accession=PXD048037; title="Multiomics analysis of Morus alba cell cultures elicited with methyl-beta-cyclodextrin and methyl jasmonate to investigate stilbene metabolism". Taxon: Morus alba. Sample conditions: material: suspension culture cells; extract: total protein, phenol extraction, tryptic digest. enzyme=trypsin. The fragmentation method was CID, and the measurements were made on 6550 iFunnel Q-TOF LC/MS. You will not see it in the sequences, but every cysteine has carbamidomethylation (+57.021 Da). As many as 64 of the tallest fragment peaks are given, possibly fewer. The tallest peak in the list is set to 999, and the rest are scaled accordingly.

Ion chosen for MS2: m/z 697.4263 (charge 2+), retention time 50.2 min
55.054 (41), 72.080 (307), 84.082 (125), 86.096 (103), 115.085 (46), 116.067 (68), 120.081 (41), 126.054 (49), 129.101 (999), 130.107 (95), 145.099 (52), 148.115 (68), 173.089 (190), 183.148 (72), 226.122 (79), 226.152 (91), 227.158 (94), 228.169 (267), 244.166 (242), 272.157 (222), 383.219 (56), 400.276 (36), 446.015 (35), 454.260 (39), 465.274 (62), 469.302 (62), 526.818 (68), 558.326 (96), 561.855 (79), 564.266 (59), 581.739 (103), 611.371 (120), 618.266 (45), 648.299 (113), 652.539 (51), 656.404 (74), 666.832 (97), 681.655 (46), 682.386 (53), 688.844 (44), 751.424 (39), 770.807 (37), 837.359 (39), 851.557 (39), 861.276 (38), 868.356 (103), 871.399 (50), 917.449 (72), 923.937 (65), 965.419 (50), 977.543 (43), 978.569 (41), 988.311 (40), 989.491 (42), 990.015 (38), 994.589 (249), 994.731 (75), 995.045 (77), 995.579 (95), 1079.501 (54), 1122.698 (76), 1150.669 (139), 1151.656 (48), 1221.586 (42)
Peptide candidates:
1. TAVKPQLLVEAPK	0.60
2. something unlisted	0.40
Observed mass: 1392.838 Da
Annotated peaks: immonium V at 72.080; immonium K-NH3 at 84.082; immonium L/I at 86.096; y1-H2O at 129.101; a2 at 145.099; b2 at 173.089; y2 at 244.166; b3 at 272.157; y10++ at 561.855; y11++ at 611.371; y6 at 656.404; y9 at 994.589; y10 at 1122.698; b11 at 1150.669